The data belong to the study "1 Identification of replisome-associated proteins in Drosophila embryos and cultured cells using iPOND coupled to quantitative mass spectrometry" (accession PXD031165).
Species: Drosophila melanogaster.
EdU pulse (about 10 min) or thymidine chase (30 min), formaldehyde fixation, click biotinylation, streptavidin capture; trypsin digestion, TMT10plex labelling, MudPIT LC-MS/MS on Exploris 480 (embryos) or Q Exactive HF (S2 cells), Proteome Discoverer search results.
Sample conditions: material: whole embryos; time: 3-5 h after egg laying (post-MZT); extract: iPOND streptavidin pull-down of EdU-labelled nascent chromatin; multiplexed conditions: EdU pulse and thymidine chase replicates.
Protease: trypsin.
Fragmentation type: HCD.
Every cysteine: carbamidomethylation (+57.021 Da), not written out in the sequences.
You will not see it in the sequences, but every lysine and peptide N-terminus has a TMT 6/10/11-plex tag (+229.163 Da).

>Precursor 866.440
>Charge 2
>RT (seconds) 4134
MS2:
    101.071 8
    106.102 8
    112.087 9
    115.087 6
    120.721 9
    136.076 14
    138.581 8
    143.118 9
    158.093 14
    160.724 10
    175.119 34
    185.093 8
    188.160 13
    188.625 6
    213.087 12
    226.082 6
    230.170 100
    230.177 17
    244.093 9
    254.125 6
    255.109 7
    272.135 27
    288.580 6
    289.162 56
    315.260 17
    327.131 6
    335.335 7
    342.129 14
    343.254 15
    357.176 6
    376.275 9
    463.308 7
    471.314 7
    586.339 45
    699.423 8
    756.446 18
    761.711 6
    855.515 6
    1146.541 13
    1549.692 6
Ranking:
1. LQDIGVENTEDNR, confident
Modifications: only the fixed ones
Elemental formula: C68[13C]4H119N20[15N]O28
Calculated mass: 1730.8638 Da
Intensity explained: 66%
Bonds covered: 8 of 12
Observed mass: 1730.865 Da
Order not fixed by the main ion series: E7-D11
Explained peaks: Imm-Q 101.071 | Imm-R-NH3 112.087 | y1-NH3 158.093 | y1 175.119 | cleaved tag 230.170 | internal-QD 244.093 | y2-NH3 272.135 | y2 289.162 | a1 315.260 | b1 343.254 | internal-QDI 357.176 | b2 471.314 | b3 586.339 | b4 699.423 | b5 756.446 | b6 855.515 | y10 1146.541